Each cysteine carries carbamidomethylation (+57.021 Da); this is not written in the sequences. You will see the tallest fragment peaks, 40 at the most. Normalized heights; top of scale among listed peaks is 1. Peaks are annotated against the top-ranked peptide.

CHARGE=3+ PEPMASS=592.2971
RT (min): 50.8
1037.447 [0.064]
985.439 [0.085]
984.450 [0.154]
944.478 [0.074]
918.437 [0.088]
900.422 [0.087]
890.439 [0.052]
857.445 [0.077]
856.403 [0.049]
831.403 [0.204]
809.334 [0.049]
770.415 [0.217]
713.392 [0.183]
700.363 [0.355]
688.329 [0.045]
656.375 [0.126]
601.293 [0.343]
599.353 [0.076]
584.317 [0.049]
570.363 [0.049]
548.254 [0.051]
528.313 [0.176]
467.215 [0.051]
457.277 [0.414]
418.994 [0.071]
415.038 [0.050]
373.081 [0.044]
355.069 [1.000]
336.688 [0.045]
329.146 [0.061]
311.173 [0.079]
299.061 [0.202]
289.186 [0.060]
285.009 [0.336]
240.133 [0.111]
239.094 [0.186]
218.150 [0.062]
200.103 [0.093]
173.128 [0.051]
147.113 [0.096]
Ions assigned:
* 147.113 = y1
* 218.150 = y2
* 289.186 = y3
* 457.277 = y5
* 528.313 = y6
* 599.353 = y7
* 656.375 = y8
* 713.392 = y9
* 770.415 = y10
* 857.445 = y11
* 944.478 = y12
* 601.293 = b5
* 700.363 = b6
* 831.403 = b7
* 918.437 = b8
* 900.422 = b8-H2O
* 173.128 = a2
* 890.439 = a8
* 200.103 = internal GAA
* 240.133 = internal AAP
* 311.173 = internal AAPA
Peptide call: VTREDVMSSGGGAAPAAAK
Assignment confidence: 0.99
Could also be: none
Modifications: none
Molecular formula: C72H123N23O27S
Error: +0.9 ppm
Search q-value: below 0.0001
Protein match: Dihydrolipoamide acetyltransferase component of pyruvate dehydrogenase complex (B9G79_14600, A0A1Z3NB79)
Observed mass: 1773.869 Da
Order not shown by the fragments: V1-D5, P15-A16

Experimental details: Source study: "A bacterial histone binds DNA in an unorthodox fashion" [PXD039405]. Recorded for this sample: organism: Bdellovibrio bacteriovorus; material: cells; extract: whole cell extract; method: Q Exactive, HCD, 120 min gradient. The proteins underwent trypsin digestion. Fragmentation type: HCD.